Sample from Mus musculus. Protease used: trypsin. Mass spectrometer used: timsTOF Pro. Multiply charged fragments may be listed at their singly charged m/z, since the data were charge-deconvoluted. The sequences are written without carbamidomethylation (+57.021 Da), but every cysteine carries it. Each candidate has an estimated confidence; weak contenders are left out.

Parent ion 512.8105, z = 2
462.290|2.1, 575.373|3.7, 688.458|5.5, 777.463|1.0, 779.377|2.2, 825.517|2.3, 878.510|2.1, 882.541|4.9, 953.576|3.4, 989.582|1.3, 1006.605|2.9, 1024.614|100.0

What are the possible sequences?
AAGHLLK[hydroxyisobutyryl]TK - 90%

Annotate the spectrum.
  1024.614 precursor
  688.458 y5
  882.541 y7
  575.373 y4
  953.576 y8
  825.517 y6
  462.290 y3
  878.510 b8
  777.463 b7

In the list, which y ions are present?
y3, y4, y5, y6, y7 and y8.

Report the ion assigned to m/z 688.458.
The ion y5 accounts for m/z 688.458: the last 5 residues (LLKTK), charge 1+.

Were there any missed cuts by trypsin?
None present.

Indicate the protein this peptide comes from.
Methyltransferase-like 26 (Mettl26, Q9DCS2), residues 125 to 133.